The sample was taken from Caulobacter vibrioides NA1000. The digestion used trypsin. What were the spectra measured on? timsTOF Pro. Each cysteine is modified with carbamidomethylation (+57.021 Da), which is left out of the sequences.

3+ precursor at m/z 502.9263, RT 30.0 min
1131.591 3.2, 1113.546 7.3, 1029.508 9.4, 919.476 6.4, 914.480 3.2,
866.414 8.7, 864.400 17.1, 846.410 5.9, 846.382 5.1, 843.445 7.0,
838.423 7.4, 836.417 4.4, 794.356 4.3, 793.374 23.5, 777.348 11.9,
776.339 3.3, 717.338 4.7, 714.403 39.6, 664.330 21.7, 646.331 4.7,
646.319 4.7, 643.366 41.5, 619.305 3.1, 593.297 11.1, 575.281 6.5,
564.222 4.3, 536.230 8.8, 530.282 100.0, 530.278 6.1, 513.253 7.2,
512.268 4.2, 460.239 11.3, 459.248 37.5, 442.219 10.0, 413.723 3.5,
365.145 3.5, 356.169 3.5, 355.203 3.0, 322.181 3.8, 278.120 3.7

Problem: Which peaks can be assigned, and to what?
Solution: 459.248 [y3]; 530.282 [y4]; 643.366 [y5]; 714.403 [y6]; 843.445 [y7]; 914.480 [y8]; 1029.508 [y9]; 593.297 [b5]; 664.330 [b6]; 793.374 [b7]; 864.400 [b8]; 442.219 [y3-NH3]; 513.253 [y4-NH3]; 575.281 [b5-H2O]; 646.319 [b6-H2O]; 776.339 [b7-NH3]; 836.417 [a8]; 356.169 [int. AFH]

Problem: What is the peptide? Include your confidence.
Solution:
* KTFTDAEALAFHR [99%]